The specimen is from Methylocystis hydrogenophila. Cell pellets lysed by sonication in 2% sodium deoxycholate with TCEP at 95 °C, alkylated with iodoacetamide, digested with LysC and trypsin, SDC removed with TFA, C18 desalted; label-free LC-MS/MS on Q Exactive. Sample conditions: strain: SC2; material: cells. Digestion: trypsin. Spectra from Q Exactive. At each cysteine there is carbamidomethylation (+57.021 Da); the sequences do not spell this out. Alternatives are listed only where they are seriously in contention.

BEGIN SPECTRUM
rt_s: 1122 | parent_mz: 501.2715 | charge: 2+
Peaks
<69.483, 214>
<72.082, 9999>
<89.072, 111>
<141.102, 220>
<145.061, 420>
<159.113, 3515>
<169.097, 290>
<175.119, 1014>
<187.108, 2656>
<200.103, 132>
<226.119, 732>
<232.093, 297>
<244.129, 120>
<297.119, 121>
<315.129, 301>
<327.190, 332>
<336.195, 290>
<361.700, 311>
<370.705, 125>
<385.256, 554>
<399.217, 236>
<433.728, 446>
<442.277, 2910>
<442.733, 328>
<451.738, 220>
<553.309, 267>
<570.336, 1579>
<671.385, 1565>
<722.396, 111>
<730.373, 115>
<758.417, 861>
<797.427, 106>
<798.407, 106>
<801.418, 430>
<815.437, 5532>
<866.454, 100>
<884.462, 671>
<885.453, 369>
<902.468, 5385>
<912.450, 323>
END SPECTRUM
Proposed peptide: VSGSTQGPIR 99%
Mods: none
Backbone bonds with an ion: 8 of 9
Measured neutral mass: 1000.528 Da
Order not fixed by the main ion series: P8-I9
Annotation: immonium V (72.082), internal-SG (145.061), a2 (159.113), b2-H2O (169.097), y1 (175.119), b2 (187.108), b3-H2O (226.119), internal-SGS (232.093), b3 (244.129), y6-H2O²⁺ (327.190), y6²⁺ (336.195), y7-H2O²⁺ (370.705), y3 (385.256), y8-H2O²⁺ (399.217), y4 (442.277), y9-H2O²⁺ (442.733), y9²⁺ (451.738), y5-NH3 (553.309), y5 (570.336), y6 (671.385), y7 (758.417), y8-H2O (797.427), y8-NH3 (798.407), y8 (815.437), y9-H2O (884.462), y9 (902.468)